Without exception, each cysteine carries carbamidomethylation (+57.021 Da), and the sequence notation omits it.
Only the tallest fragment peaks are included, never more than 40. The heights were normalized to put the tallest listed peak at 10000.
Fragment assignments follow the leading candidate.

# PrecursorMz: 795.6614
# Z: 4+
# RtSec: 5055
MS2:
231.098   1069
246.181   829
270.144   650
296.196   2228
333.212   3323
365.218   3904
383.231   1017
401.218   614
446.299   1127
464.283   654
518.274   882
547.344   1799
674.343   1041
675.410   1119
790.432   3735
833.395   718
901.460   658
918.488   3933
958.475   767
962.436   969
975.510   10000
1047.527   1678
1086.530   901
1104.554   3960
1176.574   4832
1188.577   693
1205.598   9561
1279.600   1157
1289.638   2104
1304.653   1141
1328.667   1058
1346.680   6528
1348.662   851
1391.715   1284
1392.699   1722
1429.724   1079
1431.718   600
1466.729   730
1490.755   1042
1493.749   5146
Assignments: y9 975.510; y11 1205.598; b11 1346.680; b12 1493.749; b9 1176.574; y10 1104.554; b7 918.488; y7 790.432; y3 333.212; int PVV 296.196; b10 1289.638; y5 547.344; b8 1047.527; y13 1391.715; y12 1304.653; y4 446.299; y6 675.410; int TE 231.098; b11-H2O 1328.667; y14 1490.755; int PVVS 383.231; y10-H2O 1086.530; b4 518.274; y2 246.181; y9-NH3 958.475; y11-NH3 1188.577; b7-NH3 901.460; int PW[Trp->Kynurenin]I 401.218
Proposed sequence: TIM[Oxidation]RPW[Trp->Kynurenin]IEELGFPVVSVTEGQDQTLSVK
Reliability: strong
Modifications: oxidation on M3 and oxidation to kynurenine on W6
Molecular formula: C141H227N35O46S
Monoisotopic mass: 3178.6220 Da
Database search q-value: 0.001
From protein: Leukotriene A-4 hydrolase homolog (SMACR_09169, A0A8S9A0X3)
Precursor neutral mass: 3178.616 Da
Stretches of unproven order: T1-R4, P5-I7, P13-V14, G20-Q21, V27-K28

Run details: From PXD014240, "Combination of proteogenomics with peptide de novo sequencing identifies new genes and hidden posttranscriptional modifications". The sample was taken from Sordaria macrospora. Conditions of this sample: strain: R19027 (wild type); genotype: wild type; genome: PRJNA391581; material: mycelium; time: 7 days; medium: BMM liquid medium; method: trypsin digestion, pH 8. Enzymatic digestion was performed using trypsin.